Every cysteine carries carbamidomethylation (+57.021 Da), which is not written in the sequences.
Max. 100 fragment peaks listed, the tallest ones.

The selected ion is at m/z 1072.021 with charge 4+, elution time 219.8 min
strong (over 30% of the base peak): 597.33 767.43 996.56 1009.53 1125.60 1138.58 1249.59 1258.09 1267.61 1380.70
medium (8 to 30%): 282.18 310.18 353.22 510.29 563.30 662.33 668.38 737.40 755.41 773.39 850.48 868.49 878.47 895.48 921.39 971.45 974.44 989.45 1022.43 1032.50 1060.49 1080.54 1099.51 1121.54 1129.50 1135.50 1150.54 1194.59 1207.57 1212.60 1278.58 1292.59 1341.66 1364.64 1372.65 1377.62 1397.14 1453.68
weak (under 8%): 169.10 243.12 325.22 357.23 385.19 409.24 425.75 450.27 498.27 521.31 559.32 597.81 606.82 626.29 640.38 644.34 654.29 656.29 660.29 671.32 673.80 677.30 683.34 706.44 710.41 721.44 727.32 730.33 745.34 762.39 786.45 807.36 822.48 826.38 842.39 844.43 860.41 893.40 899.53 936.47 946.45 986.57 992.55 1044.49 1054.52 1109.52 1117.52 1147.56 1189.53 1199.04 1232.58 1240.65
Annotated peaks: y2 +YK = 310.18; y3 +V = 409.24; y4 +T = 510.29; y5 +S = 597.33; y6 +L = 710.41; y7 +G = 767.43; y8 +Q = 895.48; y9 +N = 1009.53; y10 +E = 1138.58; y11 +E = 1267.61; y12 +L = 1380.70; y20^2+ = 1207.57; y23^2+ +TQT = 1372.65; b2 +AP = 169.10; b3 +L = 282.18; b4 +A = 353.22; b5 +P = 450.27; b6 +A = 521.31; b7 +F = 668.38; b8 +S = 755.41; b9 +I = 868.49; b10 +Q = 996.56; b11 +E = 1125.60; b13 +SE = 1341.66; b23^2+ = 1258.09; y8-NH3 = 878.47; y10-NH3 = 1121.54; b8-H2O = 737.40; b9-H2O = 850.48; a4 = 325.22; a7 = 640.38; int PAFSIQ = 644.34
Peptide call: APLAPAFSIQESEAETQTDEERNYNLLEENQGLSTVYK - firm, 99%
Calculated monoisotopic mass: 4284.0346 Da
Matched intensity: 60%
Bonds covered: 25 of 37
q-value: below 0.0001
Protein match: SAG-related sequence SRS48Q (TGRH88_038610, A0A7J6K071)
Position in protein: 97-134
Protein's organism: Toxoplasma gondii
Measured neutral mass: 4284.055 Da
Residues whose order the peaks leave open: A1-P2, S12-E13, A14-E15, T16-T18, D19-N23, Y24-L26, Y37-K38

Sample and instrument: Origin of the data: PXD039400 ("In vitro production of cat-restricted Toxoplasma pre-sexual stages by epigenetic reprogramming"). Organisms in this study: Homo sapiens and Toxoplasma gondii RH. The sample: strain: RH AP2XII-1 mAID / AP2XI-2 mAID; material: infected human foreskin fibroblast cells; genotype: AP2XII-1 and AP2XI-2 conditional double knockdown (auxin-inducible degron); treatment: indole-3-acetic acid (AP2 depletion); time: 48 h; medium: DMEM with 10% fetal bovine serum. Enzymatic digestion was performed using trypsin. Tandem mass spectra were obtained on Q Exactive HF.